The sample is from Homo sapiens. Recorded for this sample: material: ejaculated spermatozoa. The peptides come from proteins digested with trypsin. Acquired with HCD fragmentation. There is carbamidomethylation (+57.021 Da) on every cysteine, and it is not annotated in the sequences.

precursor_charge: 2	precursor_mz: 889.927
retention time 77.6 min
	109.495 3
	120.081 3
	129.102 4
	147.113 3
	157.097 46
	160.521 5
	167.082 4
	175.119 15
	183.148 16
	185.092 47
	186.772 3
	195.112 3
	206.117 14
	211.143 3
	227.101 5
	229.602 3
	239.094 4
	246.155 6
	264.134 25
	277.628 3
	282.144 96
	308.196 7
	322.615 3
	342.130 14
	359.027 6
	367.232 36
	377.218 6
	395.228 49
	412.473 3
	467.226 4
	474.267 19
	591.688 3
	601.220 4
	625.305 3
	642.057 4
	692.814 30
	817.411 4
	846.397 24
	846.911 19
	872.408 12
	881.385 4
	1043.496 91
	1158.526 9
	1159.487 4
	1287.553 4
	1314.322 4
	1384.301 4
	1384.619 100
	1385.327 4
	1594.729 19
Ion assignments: a2+ 157.10; b2-H2O+ 167.08; y1+ 175.12; PI-CO internal 183.15; b2+ 185.09; PP internal 195.11; PI internal 211.14; PE internal 227.10; y2+ 246.16; b3-H2O+ 264.13; b3+ 282.14; PPI internal 308.20; PED internal 342.13; a4+ 367.23; b4-H2O+ 377.22; b4+ 395.23; y4+ 474.27; y12++ 692.81; y7+ 817.41; y9+ 1043.50; y10+ 1158.53; y11+ 1287.55; y12+ 1384.62
Potential peptides:
- SPPIPEDPEVEDVEAR: 99%
Mods: none
Theoretical neutral mass: 1777.8370 Da
Order taken from the database: S1-P2, P8-E9, V10-D12, V13-E14